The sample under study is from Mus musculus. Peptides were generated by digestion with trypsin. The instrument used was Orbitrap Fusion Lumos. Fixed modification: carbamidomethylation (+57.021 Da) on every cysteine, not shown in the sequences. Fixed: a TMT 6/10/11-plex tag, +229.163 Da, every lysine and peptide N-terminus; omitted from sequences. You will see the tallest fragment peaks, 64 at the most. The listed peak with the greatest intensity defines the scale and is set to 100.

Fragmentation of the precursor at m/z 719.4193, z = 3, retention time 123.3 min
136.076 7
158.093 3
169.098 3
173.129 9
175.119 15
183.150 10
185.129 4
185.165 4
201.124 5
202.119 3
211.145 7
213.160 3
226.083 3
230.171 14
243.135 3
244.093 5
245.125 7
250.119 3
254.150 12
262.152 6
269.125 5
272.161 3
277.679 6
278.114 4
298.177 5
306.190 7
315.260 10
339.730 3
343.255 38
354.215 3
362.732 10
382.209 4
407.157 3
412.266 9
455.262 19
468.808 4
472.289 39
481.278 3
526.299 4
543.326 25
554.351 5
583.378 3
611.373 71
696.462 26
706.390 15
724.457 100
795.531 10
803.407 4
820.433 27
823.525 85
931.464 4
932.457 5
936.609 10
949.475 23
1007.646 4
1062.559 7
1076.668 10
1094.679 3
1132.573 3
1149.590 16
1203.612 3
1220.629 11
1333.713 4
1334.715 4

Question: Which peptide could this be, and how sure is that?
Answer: {"LPNGLVIASLENYAPLSR": "high"}

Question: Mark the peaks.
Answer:
ion	m/z
Imm-Y	136.08
y1-NH3	158.09
int. AP	169.10
int. SL-CO	173.13
y1	175.12
int. PL-CO	183.15
int. IA	185.13
int. LV-CO	185.17
int. SL	201.12
int. PL	211.15
int. LV	213.16
int. EN-H2O	226.08
cleaved tag	230.17
int. LE	243.14
int. EN	244.09
y2-NH3	245.13
int. NY-CO	250.12
int. IAS-H2O	254.15
y2	262.15
int. PNG	269.13
int. IAS	272.16
int. NY	278.11
int. PLS	298.18
a1	315.26
b1	343.26
int. PNGL	382.21
int. ENY	407.16
y4-NH3	455.26
y4	472.29
int. PNGLV	481.28
y5-NH3	526.30
y5	543.33
b3	554.35
a4	583.38
b4	611.37
a5	696.46
y6	706.39
b5	724.46
a6	795.53
y7-NH3	803.41
y7	820.43
b6	823.53
y8-H2O	931.46
y8-NH3	932.46
b7	936.61
y8	949.48
b8	1007.65
y9	1062.56
b9-H2O	1076.67
b9	1094.68
y10-NH3	1132.57
y10	1149.59
y11-NH3	1203.61
y11	1220.63
y12	1333.71
y12 M+1	1334.72

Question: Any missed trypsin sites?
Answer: None present.